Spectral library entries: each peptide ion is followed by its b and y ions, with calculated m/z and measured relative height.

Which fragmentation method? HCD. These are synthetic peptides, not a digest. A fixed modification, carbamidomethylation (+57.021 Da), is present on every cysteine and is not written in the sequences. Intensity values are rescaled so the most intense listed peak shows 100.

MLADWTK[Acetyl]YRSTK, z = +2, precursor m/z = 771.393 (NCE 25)
147.113 ... 8 <y(1)>; 245.132 ... 44 <b(2)>; 316.169 ... 7 <b(3)>; 335.193 ... 6 <y(3)>
431.196 ... 35 <b(4)>; 491.294 ... 8 <y(4)>; 556.298 ... 48 <y(8)^2>; 613.812 ... 34 <y(9)^2>
617.275 ... 7 <b(5)>; 649.330 ... 100 <y(10)^2>; 654.357 ... 28 <y(5)>; 705.872 ... 42 <y(11)^2>
824.462 ... 22 <y(6)>; 925.510 ... 61 <y(7)>; 1111.589 ... 47 <y(8)>; 1226.616 ... 39 <y(9)>
1297.654 ... 45 <y(10)>

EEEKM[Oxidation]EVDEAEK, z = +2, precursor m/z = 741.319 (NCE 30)
147.113 ... 100 <y(1)>; 276.155 ... 55 <y(2)>; 347.193 ... 66 <y(3)>; 476.235 ... 98 <y(4)>
503.705 ... 8 <b(8)^2>; 516.230 ... 34 <b(4)>; 568.227 ... 12 <b(9)^2>; 591.262 ... 62 <y(5)>
663.265 ... 12 <b(5)>; 690.330 ... 38 <y(6)>; 792.308 ... 18 <b(6)>; 819.373 ... 40 <y(7)>
891.376 ... 40 <b(7)>; 966.408 ... 44 <y(8)>; 1006.403 ... 87 <b(8)>; 1135.446 ... 39 <b(9)>
1206.483 ... 71 <b(10)>; 1335.526 ... 59 <b(11)>

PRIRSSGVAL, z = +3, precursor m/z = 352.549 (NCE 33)
132.102 ... 66 <y(1)>; 203.139 ... 14 <y(2)>; 254.161 ... 8 <b(2)>; 262.177 ... 5 <b(4)^2>
305.693 ... 2 <b(5)^2>; 349.209 ... 5 <b(6)^2>; 377.720 ... 100 <b(7)^2>; 427.254 ... 53 <b(8)^2>
462.772 ... 16 <b(9)^2>; 754.432 ... 14 <b(7)>; 853.500 ... 12 <b(8)>

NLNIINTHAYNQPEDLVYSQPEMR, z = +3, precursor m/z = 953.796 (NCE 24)
175.119 ... 5 <y(1)>; 228.134 ... 30 <b(2)>; 306.159 ... 7 <y(2)>; 342.177 ... 18 <b(3)>
455.261 ... 19 <b(4)>; 455.708 ... 3 <y(7)^2>; 532.255 ... 48 <y(4)>; 568.345 ... 6 <b(5)>
634.823 ... 4 <b(11)^2>; 660.313 ... 19 <y(5)>; 682.388 ... 2 <b(6)>; 698.852 ... 18 <b(12)^2>
732.345 ... 28 <y(12)^2>; 747.345 ... 42 <y(6)>; 796.375 ... 5 <y(13)^2>; 811.900 ... 5 <b(14)^2>
869.413 ... 28 <b(15)^2>; 910.409 ... 100 <y(7)>; 920.495 ... 5 <b(8)>; 925.955 ... 24 <b(16)^2>
975.489 ... 15 <b(17)^2>; 991.532 ... 3 <b(9)>; 1009.477 ... 36 <y(8)>; 1057.021 ... 8 <b(18)^2>
1100.537 ... 3 <b(19)^2>; 1122.561 ... 12 <y(9)>; 1146.521 ... 8 <y(19)^2>; 1154.595 ... 8 <b(10)>
1203.063 ... 17 <y(20)^2>; 1237.588 ... 14 <y(10)>; 1259.605 ... 9 <y(21)^2>; 1268.638 ... 11 <b(11)>
1316.627 ... 21 <y(22)^2>; 1366.631 ... 4 <y(11)>; 1396.697 ... 35 <b(12)>; 1463.683 ... 25 <y(12)>
1591.742 ... 2 <y(13)>

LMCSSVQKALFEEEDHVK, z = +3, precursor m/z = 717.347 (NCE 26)
147.113 ... 20 <y(1)>; 245.132 ... 12 <b(2)>; 246.181 ... 5 <y(2)>; 383.240 ... 5 <y(3)>
405.162 ... 9 <b(3)>; 503.246 ... 11 <b(9)^2>; 516.735 ... 11 <y(8)^2>; 559.788 ... 5 <b(10)^2>
736.873 ... 8 <y(12)^2>; 756.352 ... 12 <y(6)>; 786.407 ... 10 <y(13)^2>; 829.923 ... 15 <y(14)^2>
873.439 ... 35 <y(15)^2>; 885.395 ... 16 <y(7)>; 953.454 ... 100 <y(16)^2>; 1018.974 ... 14 <y(17)^2>
1032.463 ... 33 <y(8)>; 1145.547 ... 10 <y(9)>; 1216.584 ... 5 <y(10)>

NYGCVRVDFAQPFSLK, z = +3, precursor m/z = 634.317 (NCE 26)
147.113 ... 3 <y(1)>; 260.197 ... 3 <y(2)>; 278.114 ... 11 <b(2)>; 296.179 ... 3 <y(5)^2>
335.135 ... 2 <b(3)>; 347.229 ... 3 <y(3)>; 591.350 ... 20 <y(5)>; 654.359 ... 3 <y(11)^2>
703.893 ... 5 <y(12)^2>; 719.409 ... 3 <y(6)>; 783.909 ... 10 <y(13)^2>; 790.446 ... 3 <y(7)>
812.419 ... 100 <y(14)^2>; 893.951 ... 10 <y(15)^2>; 937.514 ... 3 <y(8)>; 1052.541 ... 1 <y(9)>

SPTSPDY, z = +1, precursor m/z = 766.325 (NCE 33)
185.092 ... 23 <b(2)>; 286.140 ... 15 <b(3)>; 297.108 ... 17 <y(2)>; 373.172 ... 19 <b(4)>
394.161 ... 100 <y(3)>; 481.193 ... 26 <y(4)>; 679.293 ... 9 <y(6)>

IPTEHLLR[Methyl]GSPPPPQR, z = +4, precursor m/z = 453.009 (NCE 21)
175.119 ... 1 <y(1)>; 249.145 ... 2 <y(4)^2>; 303.178 ... 1 <y(2)>; 346.192 ... 2 <b(6)^2>
373.549 ... 11 <b(10)^3>; 400.230 ... 55 <y(3)>; 405.900 ... 14 <b(11)^3>; 438.251 ... 4 <b(12)^3>
497.283 ... 33 <y(4)>; 503.283 ... 4 <y(9)^2>; 533.630 ... 7 <y(14)^3>; 559.819 ... 29 <b(10)^2>
565.981 ... 100 <y(15)^3>; 594.336 ... 4 <y(5)>; 608.346 ... 16 <b(11)^2>; 616.367 ... 2 <y(11)^2>
656.872 ... 4 <b(12)^2>; 684.897 ... 1 <y(12)^2>; 691.389 ... 1 <y(6)>; 749.418 ... 1 <y(13)^2>

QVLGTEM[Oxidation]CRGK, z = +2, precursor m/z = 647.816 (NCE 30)
147.113 ... 5 <y(1)>; 228.134 ... 66 <b(2)>; 341.218 ... 21 <b(3)>; 449.199 ... 5 <y(7)^2>
477.710 ... 21 <y(8)^2>; 520.266 ... 5 <y(4)>; 534.252 ... 66 <y(9)^2>; 574.763 ... 13 <b(10)^2>
583.786 ... 16 <y(10)^2>; 667.301 ... 11 <y(5)>; 796.344 ... 16 <y(6)>; 897.392 ... 13 <y(7)>
954.413 ... 87 <y(8)>; 1067.497 ... 100 <y(9)>; 1166.566 ... 5 <y(10)>

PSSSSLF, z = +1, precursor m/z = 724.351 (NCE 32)
166.086 ... 65 <y(1)>; 185.092 ... 71 <b(2)>; 272.124 ... 100 <b(3)>; 359.156 ... 53 <b(4)>
446.188 ... 98 <b(5)>; 559.272 ... 50 <b(6)>

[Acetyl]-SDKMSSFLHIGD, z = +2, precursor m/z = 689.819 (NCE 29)
191.066 ... 2 <y(2)>; 304.150 ... 11 <y(3)>; 373.172 ... 9 <b(3)>; 441.209 ... 27 <y(4)>
504.212 ... 15 <b(4)>; 538.247 ... 100 <b(9)^2>; 554.293 ... 8 <y(5)>; 567.784 ... 12 <y(10)^2>
591.244 ... 6 <b(5)>; 594.790 ... 29 <b(10)^2>; 623.300 ... 11 <b(11)^2>; 625.298 ... 6 <y(11)^2>
678.276 ... 2 <b(6)>; 701.362 ... 4 <y(6)>; 788.394 ... 8 <y(7)>; 825.345 ... 3 <b(7)>
875.426 ... 24 <y(8)>; 938.429 ... 14 <b(8)>; 1006.466 ... 19 <y(9)>; 1075.488 ... 10 <b(9)>